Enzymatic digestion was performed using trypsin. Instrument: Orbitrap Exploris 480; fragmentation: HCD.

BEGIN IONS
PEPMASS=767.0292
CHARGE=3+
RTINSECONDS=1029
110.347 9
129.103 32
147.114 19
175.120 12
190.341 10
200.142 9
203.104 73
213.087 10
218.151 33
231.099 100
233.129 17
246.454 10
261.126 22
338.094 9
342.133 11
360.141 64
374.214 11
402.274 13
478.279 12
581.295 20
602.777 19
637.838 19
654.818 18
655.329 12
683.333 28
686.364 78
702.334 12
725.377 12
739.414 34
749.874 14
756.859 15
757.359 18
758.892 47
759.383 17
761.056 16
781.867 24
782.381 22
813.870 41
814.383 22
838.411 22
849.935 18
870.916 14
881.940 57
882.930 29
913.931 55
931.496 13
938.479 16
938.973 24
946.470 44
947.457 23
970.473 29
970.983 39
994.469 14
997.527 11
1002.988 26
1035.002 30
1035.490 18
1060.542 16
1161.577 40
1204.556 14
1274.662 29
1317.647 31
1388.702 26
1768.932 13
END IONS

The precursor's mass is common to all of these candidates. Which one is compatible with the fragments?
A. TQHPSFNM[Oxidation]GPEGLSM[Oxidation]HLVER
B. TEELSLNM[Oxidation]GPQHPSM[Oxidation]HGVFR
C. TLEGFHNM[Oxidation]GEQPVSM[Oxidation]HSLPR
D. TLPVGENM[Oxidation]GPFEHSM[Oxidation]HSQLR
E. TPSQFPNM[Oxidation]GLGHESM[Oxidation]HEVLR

TEELSLNM[Oxidation]GPQHPSM[Oxidation]HGVFR, listed as B. b and y ions with a match: 2 for A, 12 for B, 1 for C, 1 for D and 1 for E.

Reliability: 0.99
Peak labels:
y1 175.120
a2 203.104
b2-H2O 213.087
b2 231.099
b3-H2O 342.133
b3 360.141
y4 478.279
y11(2+) 654.818
b6-H2O 655.329
y12(2+) 683.333
y13(2+) 756.859
y13(2+) 13C 757.359
y14(2+) 813.870
y16(2+) 913.931
y17-CH4SO(2+) 938.479
y17-CH4SO(2+) 13C 938.973
y8 946.470
y17(2+) 970.473
y17(2+) 13C 970.983
y18(2+) 1035.002
Likely also present: YPLTEEERDAIAK/2 at m/z 767.90, with y1 147.114, y2 218.151, b2 261.126, y4 402.274, y8 931.496, y10 1161.577, b10 1204.556, y11 1274.662, b11 1317.647